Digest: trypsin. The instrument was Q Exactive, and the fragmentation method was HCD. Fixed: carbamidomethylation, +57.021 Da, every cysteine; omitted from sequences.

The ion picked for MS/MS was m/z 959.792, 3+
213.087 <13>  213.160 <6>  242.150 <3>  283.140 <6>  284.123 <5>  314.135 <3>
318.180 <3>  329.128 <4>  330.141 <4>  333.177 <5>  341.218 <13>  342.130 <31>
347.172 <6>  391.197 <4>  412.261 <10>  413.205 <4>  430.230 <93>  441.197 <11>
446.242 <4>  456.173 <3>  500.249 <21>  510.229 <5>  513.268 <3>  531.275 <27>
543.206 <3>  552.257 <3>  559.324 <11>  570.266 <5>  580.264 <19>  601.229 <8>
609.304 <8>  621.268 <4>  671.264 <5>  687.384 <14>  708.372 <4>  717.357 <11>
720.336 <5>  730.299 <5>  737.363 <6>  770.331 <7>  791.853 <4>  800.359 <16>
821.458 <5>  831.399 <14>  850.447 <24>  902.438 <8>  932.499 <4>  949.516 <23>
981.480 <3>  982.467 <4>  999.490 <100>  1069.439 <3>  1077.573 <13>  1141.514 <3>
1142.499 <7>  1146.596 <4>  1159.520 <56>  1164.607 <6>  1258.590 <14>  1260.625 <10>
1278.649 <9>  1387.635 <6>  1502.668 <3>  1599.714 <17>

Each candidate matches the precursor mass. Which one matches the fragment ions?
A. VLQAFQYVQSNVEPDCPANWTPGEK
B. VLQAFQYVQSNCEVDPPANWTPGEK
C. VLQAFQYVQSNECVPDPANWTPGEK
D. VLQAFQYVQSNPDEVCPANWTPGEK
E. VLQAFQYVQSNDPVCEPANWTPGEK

VLQAFQYVQSNPDEVCPANWTPGEK (D).

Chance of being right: 0.99
Matched peaks: [(213.087, "int PD"), (213.160, "b(2)"), (242.150, "int LQ"), (283.140, "int PAN"), (284.123, "int PGE"), (329.128, "int CPA"), (330.141, "int QSN"), (333.177, "y(3)"), (341.218, "b(3)"), (342.130, "int PDE"), (347.172, "int QAF"), (391.197, "int QYV"), (412.261, "b(4)"), (413.205, "y(4)-NH3"), (430.230, "y(4)"), (441.197, "int PDEV"), (456.173, "int NPDE"), (500.249, "y(9)^2"), (513.268, "y(5)-H2O"), (531.275, "y(5)"), (559.324, "b(5)"), (570.266, "int PANWT"), (580.264, "y(10)^2"), (601.229, "int PDEVC"), (687.384, "b(6)"), (717.357, "y(6)"), (791.853, "y(14)-NH3^2"), (800.359, "y(14)^2"), (831.399, "y(7)"), (850.447, "b(7)"), (902.438, "y(8)"), (949.516, "b(8)"), (981.480, "y(9)-H2O"), (982.467, "y(9)-NH3"), (999.490, "y(9)"), (1077.573, "b(9)"), (1141.514, "y(10)-H2O"), (1142.499, "y(10)-NH3"), (1146.596, "b(10)-H2O"), (1159.520, "y(10)"), (1164.607, "b(10)"), (1258.590, "y(11)"), (1278.649, "b(11)"), (1387.635, "y(12)"), (1502.668, "y(13)"), (1599.714, "y(14)")]